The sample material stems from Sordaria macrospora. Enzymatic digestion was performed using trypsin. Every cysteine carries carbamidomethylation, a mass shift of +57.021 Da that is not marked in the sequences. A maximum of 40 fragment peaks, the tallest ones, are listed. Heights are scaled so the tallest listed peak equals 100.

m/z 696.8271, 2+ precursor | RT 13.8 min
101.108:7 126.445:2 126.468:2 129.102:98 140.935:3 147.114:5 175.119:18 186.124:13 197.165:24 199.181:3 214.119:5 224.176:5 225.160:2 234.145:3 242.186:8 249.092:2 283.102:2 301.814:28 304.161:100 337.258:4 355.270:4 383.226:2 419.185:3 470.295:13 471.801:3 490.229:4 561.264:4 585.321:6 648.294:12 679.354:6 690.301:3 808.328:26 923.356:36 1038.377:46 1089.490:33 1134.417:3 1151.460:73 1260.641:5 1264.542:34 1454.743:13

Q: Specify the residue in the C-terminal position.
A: Arginine, symbol R.

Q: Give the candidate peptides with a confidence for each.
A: KLLDDCSAADER
How sure: 0.99

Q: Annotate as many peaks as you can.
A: 304.16 is y2, 1151.46 is y10, 1038.38 is y9, 923.36 is y8, 1264.54 is y11, 1089.49 is b10, 808.33 is y7, 175.12 is y1, 470.30 is b4, 648.29 is y6, 242.19 is b2, 101.11 is a1, 585.32 is b5, 224.18 is b2-H2O, 355.27 is b3, 337.26 is b3-H2O, 490.23 is y4, 561.26 is y5, 1134.42 is y10-NH3, 419.19 is y3, 225.16 is b2-NH3